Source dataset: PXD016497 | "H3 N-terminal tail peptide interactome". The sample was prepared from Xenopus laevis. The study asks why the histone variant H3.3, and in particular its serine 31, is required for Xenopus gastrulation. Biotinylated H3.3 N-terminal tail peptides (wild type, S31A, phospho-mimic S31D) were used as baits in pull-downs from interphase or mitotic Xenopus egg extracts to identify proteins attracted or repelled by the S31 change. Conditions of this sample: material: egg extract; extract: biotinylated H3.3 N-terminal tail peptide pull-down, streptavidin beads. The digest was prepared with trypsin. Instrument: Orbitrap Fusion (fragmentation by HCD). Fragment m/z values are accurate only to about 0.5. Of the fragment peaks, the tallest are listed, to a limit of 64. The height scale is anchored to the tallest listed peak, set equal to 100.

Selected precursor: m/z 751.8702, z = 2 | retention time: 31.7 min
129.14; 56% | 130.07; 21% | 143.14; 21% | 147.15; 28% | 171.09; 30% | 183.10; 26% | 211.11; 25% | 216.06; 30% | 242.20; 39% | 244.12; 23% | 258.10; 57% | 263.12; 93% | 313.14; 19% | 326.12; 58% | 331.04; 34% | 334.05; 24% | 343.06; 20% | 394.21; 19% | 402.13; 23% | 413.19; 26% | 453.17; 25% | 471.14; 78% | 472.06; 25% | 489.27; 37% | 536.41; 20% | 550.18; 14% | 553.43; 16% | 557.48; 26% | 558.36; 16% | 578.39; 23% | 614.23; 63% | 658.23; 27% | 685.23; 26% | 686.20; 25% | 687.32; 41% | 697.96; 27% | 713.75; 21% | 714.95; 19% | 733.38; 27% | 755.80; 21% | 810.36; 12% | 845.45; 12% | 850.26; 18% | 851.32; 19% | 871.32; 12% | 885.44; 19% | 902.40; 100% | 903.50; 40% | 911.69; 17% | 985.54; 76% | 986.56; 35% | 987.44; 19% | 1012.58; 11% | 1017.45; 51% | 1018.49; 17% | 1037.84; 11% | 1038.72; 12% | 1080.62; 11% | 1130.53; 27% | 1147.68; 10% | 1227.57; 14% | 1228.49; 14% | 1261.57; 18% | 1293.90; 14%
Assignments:
147.15 y1
578.39 y5
902.40 y8
1017.45 y9
1130.53 y10
614.23 y11²⁺
129.14 y1-H2O
885.44 y8-NH3
171.09 b2-H2O
258.10 b3-H2O
1227.57 y11 or b12
903.50 y8 isotope
1018.49 y9 isotope
Best match: STSPLDPNLNSTEK (confidence 99%)
PTMs: none
Theoretical neutral mass: 1501.7260 Da
Precursor mass error: -0.1 ppm
Explained intensity: 29%
Cleavages seen: 6 of 13
Neutral mass: 1501.726 Da